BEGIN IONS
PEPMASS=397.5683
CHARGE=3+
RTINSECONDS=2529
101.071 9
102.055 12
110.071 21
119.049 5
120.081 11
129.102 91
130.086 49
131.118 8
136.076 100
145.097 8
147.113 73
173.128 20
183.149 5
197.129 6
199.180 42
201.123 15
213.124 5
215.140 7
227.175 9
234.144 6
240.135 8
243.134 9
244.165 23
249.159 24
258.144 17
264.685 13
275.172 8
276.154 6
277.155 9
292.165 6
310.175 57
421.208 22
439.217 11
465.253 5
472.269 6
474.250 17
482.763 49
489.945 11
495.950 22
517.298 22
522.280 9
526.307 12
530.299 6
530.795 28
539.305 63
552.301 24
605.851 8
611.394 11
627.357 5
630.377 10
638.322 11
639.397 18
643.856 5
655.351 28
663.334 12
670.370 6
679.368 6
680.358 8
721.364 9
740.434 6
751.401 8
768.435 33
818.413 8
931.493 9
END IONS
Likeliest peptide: LIRQQIEYK (very high)
PTMs: none | Chemical formula: C54H91N15O15 | Precursor mass error: +1.0 ppm | Matched intensity: 63% | Protein's organism: Homo sapiens | Observed mass: 1189.683 Da
Peak identities: 136.076 imm Y | 129.102 y1-H2O+ | 147.113 y1+ | 539.305 y8++ | 310.175 y2+ | 130.086 y1-NH3+ | 482.763 y7++ | 199.180 a2+ | 530.795 y8-NH3++ | 552.301 y4+ | 421.208 y3-H2O+ | 639.397 b5+ | 474.250 y7-NH3++ | 526.307 internal-IRQQ | 663.334 y5-NH3+ | 102.055 imm E | 439.217 y3+ | 611.394 a5+ | 243.134 internal-IE | 101.071 imm Q | 227.175 b2+ | 680.358 y5+ | 215.140 internal-IE-CO | 292.165 y2-H2O+ | 530.299 y8-H2O++

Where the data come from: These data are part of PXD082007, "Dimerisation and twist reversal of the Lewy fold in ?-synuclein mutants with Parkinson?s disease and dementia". The sample is from Homo sapiens. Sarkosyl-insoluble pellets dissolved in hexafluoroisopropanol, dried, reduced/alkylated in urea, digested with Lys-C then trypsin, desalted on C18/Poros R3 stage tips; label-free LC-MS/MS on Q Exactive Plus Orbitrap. Conditions of this sample: material: brain; extract: sarkosyl-insoluble fraction; method: label-free LC-MS/MS, Q Exactive Plus. Digestion enzyme: trypsin. Fragmented by HCD.